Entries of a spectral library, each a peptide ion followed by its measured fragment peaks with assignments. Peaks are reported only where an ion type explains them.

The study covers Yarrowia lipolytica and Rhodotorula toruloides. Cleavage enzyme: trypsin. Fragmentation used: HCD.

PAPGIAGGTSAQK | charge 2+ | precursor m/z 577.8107
1057.559, 29 <y12> / 986.525, 321 <y11> / 889.473, 121 <y10> / 832.452, 57 <y9> / 719.369, 262 <y8>
648.331, 144 <y7> / 591.309, 31 <y6> / 568.805, 13 <p-18^2> / 529.286, 81 <y12^2> / 493.766, 999 <y11^2>
484.763, 22 <y11-18^2> / 436.255, 37 <b5> / 408.263, 16 <a5> / 339.202, 61 <internal APGI> / 323.170, 16 <b4>
275.170, 11 <y2> / 268.165, 85 <internal PGI> / 169.096, 127 <b2> / 155.080, 100 <internal PG> / 147.112, 19 <y1>
141.101, 106 <a2> / 130.086, 10 <y1-17> / 129.101, 21 <y1-18>
Assignment confidence: 0.99